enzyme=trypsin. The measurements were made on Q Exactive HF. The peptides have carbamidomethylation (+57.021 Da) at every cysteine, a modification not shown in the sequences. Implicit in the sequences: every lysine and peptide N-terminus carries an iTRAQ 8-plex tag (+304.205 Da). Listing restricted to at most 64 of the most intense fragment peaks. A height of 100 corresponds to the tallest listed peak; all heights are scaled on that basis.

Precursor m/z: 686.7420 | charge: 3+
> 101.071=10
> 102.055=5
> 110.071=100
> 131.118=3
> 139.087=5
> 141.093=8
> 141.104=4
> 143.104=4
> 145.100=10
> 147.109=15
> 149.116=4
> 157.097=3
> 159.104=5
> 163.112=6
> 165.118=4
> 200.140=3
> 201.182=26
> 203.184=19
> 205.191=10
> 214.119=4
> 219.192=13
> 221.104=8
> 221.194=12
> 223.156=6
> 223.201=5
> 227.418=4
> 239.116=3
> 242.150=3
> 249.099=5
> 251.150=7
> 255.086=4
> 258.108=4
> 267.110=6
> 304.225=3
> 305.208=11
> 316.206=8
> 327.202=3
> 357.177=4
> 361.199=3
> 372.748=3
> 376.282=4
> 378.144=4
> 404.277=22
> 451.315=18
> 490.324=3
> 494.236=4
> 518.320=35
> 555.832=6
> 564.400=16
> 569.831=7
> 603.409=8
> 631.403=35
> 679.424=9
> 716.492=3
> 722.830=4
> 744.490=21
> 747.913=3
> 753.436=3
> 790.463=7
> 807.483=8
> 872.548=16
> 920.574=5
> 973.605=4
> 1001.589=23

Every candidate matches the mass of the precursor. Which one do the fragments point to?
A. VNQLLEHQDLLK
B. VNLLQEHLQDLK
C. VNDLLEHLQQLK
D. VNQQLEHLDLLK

B

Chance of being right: 99%
Fragment matches: {"immonium Q": 101.07, "immonium E": 102.06, "immonium H": 110.07, "internal HL-CO": 223.16, "internal LQ": 242.15, "internal EH-H2O": 249.10, "internal HL": 251.15, "internal QE": 258.11, "internal EH": 267.11, "internal LQD": 357.18, "a1": 376.28, "b1": 404.28, "y1": 451.32, "a2": 490.32, "internal HLQD": 494.24, "b2": 518.32, "y2": 564.40, "b7^2": 569.83, "a3": 603.41, "b3": 631.40, "y3": 679.42, "a4": 716.49, "b4": 744.49, "b10^2": 747.91, "y4-NH3": 790.46, "y4": 807.48, "b5": 872.55, "y5": 920.57, "b6": 1001.59}